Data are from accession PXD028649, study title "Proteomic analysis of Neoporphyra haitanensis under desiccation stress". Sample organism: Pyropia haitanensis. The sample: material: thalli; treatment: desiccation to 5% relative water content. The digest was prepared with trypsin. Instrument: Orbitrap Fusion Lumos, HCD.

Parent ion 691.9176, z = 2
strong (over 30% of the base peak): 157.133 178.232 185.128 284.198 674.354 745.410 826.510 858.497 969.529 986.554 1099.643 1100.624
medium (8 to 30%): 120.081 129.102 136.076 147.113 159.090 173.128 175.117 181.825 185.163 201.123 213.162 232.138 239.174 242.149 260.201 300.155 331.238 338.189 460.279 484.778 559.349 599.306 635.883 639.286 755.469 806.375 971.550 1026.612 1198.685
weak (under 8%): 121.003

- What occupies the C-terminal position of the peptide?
  K, lysine.

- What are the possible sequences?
  #1 ALVLQLADVEAIK	confident

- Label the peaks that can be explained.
  147.11 is y1, 260.20 is y2, 331.24 is y3, 460.28 is y4, 559.35 is y5, 745.41 is y7, 858.50 is y8, 986.55 is y9, 1099.64 is y10, 185.13 is b2, 284.20 is b3, 129.10 is y1-H2O, 969.53 is y9-NH3, 484.78 is y9-H2O²⁺, 157.13 is a2, 213.16 is int LV, 242.15 is int LQ, 300.16 is int LAD

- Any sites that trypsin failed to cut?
  None.